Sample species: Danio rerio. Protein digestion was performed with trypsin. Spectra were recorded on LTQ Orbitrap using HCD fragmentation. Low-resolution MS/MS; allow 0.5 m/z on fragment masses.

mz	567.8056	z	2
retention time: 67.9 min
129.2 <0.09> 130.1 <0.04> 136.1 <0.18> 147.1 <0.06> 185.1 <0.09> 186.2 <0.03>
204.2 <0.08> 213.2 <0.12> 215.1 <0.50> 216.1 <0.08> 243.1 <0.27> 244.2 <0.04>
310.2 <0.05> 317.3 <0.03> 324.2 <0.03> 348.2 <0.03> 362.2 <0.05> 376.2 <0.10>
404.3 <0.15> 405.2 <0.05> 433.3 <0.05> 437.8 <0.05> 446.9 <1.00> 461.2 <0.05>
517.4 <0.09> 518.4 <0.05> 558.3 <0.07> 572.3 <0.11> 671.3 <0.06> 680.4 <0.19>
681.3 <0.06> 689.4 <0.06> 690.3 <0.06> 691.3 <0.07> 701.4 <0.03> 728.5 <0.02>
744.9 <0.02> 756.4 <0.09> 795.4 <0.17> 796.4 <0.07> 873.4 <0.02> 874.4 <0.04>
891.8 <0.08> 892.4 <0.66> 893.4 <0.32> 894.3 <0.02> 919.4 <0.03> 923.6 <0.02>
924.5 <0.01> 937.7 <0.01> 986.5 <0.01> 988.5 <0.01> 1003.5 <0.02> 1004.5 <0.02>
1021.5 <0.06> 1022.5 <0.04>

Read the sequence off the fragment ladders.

Charge 2+ and m/z 567.8056 put the neutral mass of the precursor at 1133.597 Da.

y series, read from the C-terminus, starting from water plus a proton (19.018):
y1 147.1: +128.1 = K/Q
y2 204.2: +57.1 = G
y3 317.3: +113.1 = L/I
y4 404.3: +87.0 = S
y5 517.4: +113.1 = L/I
y6 680.4: +163.0 = Y
y7 795.4: +115.0 = D
y8 892.4: +97.0 = P
y9 1021.5: +129.1 = E
Gap from the last y ion to MH+: 113.1 = L/I

b ladder (N-terminus first), start = proton (1.007):
b2 243.1: +242.1 = possibly E + L/I, or K/Q + N (order not shown)
b? 988.5: +745.4 = a gap that this step does not resolve
Delta mass, final b ion to full peptide (MH+ minus water): 128.1 = K/Q

Matched to LEPDYISLGK, 1133.597 Da calc. Caveat: nothing in these steps tells L from I or K from Q.

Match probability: 99%
Peak identities: 147.1 is y1, 204.2 is y2, 317.3 is y3, 404.3 is y4, 517.4 is y5, 680.4 is y6, 795.4 is y7, 892.4 is y8, 446.9 is y8++, 1021.5 is y9, 243.1 is b2, 988.5 is b9, 129.2 is y1-H2O, 874.4 is y8-H2O, 1003.5 is y9-H2O, 1004.5 is y9-NH3, 215.1 is a2, 136.1 is imm Y, 405.2 is y4 isotope, 681.3 is y6 isotope, 796.4 is y7 isotope, 893.4 is y8 isotope, 1022.5 is y9 isotope